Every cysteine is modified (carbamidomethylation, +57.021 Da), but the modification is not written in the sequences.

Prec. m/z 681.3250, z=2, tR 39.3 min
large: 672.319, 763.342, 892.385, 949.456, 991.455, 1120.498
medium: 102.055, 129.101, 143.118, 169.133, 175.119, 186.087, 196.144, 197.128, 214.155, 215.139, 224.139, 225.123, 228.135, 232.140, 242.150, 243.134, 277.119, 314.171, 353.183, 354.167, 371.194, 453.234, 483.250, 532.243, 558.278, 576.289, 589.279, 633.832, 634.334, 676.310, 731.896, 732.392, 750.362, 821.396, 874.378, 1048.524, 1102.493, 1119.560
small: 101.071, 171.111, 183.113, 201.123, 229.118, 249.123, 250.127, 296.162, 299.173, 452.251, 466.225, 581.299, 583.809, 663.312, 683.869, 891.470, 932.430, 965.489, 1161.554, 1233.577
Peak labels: y1+ 175.119, y2+ 232.140, y5+ 589.279, y6+ 676.310, y7+ 763.342, y8+ 892.385, y9+ 991.455, y10+ 1120.498, y11+ 1233.577, b2+ 242.150, b3+ 371.194, y8-H2O+ 874.378, y10-H2O+ 1102.493, b2-H2O+ 224.139, b2-NH3+ 225.123, b3-H2O+ 353.183, b3-NH3+ 354.167, b4-H2O+ 452.251, b4-NH3+ 453.234, b5-H2O+ 581.299, a1+ 101.071, a2+ 214.155, precursor-H2O++ 672.319, EV-CO internal 201.123, EV internal 229.118, E immonium 102.055
Best hit: QLEVESSPMEGR
Confidence: 0.99
Modified residues: none
Elemental formula: C55H92N16O22S
Theoretical neutral mass: 1360.6293 Da
Precursor error: +4.5 ppm
Share of listed intensity explained: 57%
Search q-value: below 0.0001
Taxon: Toxoplasma gondii
Further peaks fit a co-eluting peptide: ELAVQACSQISR [z=2] - b2+ 243.134, b3+ 314.171, y6+ 750.362, y7+ 821.396, y8+ 949.456, y9+ 1048.524, y10+ 1119.560

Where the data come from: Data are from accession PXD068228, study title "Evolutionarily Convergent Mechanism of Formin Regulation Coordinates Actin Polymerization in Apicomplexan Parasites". Material from Toxoplasma gondii ME49 was analysed. Sample details: strain: ME49; extract: in-gel tryptic digest. The proteins were cleaved with trypsin. The instrument was Orbitrap Eclipse.